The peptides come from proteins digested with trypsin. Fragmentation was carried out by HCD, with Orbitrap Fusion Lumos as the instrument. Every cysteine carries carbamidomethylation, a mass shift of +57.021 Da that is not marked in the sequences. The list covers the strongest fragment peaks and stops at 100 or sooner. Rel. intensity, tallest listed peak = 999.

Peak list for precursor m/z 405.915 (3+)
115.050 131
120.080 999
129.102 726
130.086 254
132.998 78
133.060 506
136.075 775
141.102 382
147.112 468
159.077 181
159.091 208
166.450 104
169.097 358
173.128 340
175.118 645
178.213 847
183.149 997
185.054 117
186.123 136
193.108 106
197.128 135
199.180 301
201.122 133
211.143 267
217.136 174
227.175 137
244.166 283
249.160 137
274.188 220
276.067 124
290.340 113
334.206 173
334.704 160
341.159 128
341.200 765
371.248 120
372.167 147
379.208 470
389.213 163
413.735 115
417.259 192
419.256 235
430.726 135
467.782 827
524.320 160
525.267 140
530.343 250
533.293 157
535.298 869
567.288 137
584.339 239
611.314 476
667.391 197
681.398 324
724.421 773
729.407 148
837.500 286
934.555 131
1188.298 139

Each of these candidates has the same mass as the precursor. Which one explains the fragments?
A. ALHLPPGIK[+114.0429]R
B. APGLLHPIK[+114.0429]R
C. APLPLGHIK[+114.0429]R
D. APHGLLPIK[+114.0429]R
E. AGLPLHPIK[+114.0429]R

C; APLPLGHIK[+114.0429]R.

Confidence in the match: 0.99
Identified fragments:
141.102,a2
169.097,b2
175.118,y1
334.206,y4++
334.704,b7-H2O++
417.259,y2
419.256,y6++
467.782,y7++
524.320,y8++
530.343,y3
667.391,y4
724.421,y5
837.500,y6
934.555,y7